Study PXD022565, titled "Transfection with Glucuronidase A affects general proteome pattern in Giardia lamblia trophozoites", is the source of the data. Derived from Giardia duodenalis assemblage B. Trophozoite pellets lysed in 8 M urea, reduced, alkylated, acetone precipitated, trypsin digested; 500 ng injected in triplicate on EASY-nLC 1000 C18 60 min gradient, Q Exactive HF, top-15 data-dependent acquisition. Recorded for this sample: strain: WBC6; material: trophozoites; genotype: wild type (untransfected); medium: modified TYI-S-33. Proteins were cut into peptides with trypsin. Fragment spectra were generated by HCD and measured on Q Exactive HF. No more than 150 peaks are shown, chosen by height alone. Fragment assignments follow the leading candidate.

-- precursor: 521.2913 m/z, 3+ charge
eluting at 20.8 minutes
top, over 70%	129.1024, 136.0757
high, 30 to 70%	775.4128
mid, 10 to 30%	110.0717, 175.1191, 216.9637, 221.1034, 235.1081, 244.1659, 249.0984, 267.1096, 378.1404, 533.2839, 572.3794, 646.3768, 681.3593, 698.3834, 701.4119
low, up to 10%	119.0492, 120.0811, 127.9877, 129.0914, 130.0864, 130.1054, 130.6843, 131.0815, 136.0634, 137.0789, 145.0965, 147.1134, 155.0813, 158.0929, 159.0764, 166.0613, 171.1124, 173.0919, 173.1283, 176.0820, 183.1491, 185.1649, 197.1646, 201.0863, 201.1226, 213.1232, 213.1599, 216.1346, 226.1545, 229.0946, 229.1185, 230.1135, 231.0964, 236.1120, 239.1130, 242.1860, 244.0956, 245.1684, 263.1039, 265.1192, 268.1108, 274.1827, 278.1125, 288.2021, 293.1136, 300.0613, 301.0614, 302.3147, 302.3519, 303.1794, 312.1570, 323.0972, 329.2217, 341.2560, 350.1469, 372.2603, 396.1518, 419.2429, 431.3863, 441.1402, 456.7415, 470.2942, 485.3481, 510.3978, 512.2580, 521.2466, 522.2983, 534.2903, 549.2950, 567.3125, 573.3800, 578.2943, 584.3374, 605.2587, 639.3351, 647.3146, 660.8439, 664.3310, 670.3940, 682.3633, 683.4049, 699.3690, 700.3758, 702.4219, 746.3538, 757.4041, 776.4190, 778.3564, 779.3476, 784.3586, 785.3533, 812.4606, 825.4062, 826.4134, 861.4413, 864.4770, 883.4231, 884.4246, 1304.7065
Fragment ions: 147.11: y1 | 244.17: y2 | 372.26: y3 | 485.35: y4 | 572.38: y5 | 701.41: y6 | 864.48: y7 | 660.84: y11 2+ | 242.19: b2 | 341.26: b3 | 470.29: b4 | 584.34: b5 | 698.38: b6 | 861.44: b7 | 129.10: y1-H2O | 130.09: y1-NH3 | 226.15: y2-H2O | 683.40: y6-H2O | 567.31: b5-NH3 | 681.36: b6-NH3 | 699.37: b12-H2O 2+ | 136.08: imm(Y) | 130.11: y1-H2O isotope | 137.08: imm(Y) isotope | 245.17: y2 isotope | 573.38: y5 isotope | 682.36: b6-NH3 isotope
Sequence: KIVENNYESLKPK (99%)
Chemical formula: C70H116N18O22
Precursor error: +0.6 ppm
Share of listed intensity explained: 47%
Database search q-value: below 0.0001
From protein: SSU ribosomal protein S17E (QR46_3634, A0A132NQS1)
Species: Giardia duodenalis
Measured neutral mass: 1560.852 Da
Residues the ladder does not order: K1-I2